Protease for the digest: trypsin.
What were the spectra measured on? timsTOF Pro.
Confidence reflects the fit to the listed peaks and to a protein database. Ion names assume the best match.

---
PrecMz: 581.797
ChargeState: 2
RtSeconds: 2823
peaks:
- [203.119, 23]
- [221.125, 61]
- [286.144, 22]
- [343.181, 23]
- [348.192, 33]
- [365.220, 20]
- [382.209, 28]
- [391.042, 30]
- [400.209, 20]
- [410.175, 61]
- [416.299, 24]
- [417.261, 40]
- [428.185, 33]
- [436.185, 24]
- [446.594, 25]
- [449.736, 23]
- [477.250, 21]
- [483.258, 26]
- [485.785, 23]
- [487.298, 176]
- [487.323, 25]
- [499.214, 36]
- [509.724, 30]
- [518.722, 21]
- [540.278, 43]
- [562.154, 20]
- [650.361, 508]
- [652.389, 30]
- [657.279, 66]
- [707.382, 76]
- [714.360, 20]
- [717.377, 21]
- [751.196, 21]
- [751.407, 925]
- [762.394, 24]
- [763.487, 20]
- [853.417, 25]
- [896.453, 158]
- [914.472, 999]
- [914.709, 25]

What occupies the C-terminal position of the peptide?
R, that is, arginine.

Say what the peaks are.
| m/z | ion |
|---|---|
| 487.298 | y4 |
| 650.361 | y5 |
| 751.407 | y6 |
| 914.472 | y7 |
| 896.453 | y7-H2O |
| 221.125 | a2 |
| 348.192 | int. YAL |
| 428.185 | int. YTY |

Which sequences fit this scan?
1. TFYTYALQR: very strong, 99%

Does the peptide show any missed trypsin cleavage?
No site was missed.

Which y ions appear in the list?
y4, y5, y6 and y7.